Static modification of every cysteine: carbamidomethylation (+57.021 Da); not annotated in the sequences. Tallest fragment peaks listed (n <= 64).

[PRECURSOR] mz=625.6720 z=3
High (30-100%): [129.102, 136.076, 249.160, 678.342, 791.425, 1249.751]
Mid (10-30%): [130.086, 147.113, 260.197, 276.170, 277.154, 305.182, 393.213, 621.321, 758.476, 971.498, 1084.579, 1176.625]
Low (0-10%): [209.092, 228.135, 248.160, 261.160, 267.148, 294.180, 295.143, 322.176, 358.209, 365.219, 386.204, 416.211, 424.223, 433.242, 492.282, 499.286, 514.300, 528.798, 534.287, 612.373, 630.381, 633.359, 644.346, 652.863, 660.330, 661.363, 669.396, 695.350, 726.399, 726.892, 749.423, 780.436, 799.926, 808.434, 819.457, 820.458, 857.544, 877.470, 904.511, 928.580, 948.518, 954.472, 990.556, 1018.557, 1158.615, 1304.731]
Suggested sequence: YLFFKGTNLLGSTQGTK
Conf.: near certain, 99%
Modifications: none; Molecular formula: C87H135N21O25; Theoretical neutral mass: 1873.9938 Da; Measured neutral mass: 1873.994 Da
Peak labels: 129.102 y1-H2O, 130.086 y1-NH3, 136.076 imm(Y), 147.113 y1, 228.135 internal NL, 248.160 y2, 249.160 a2, 261.160 internal LF, 267.148 internal FF-CO, 276.170 internal FK, 277.154 b2, 295.143 internal FF, 305.182 y3, 386.204 internal GTNL, 416.211 y4-NH3, 424.223 b3, 433.242 y4, 534.287 y5, 621.321 y6, 644.346 y13-NH3^2, 652.863 y13^2, 660.330 y7-H2O, 678.342 y7, 726.399 y14^2, 791.425 y8, 799.926 y15^2, 904.511 y9, 954.472 b8-NH3, 971.498 b8, 1018.557 y10, 1084.579 b9, 1158.615 y12-H2O, 1176.625 y12, 1304.731 y13

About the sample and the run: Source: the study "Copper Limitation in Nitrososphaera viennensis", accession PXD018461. The origin of the sample is Nitrososphaera viennensis EN76. Conditions of this sample: strain: EN76; material: cells; treatment: copper limitation (TETA chelator); time: 13 days; extract: TRIzol protein extract. Peptides were generated by digestion with trypsin. For these measurements the instrument was Q Exactive Plus. Fragment peaks have been charge-reduced to 1+ wherever their charge could be determined.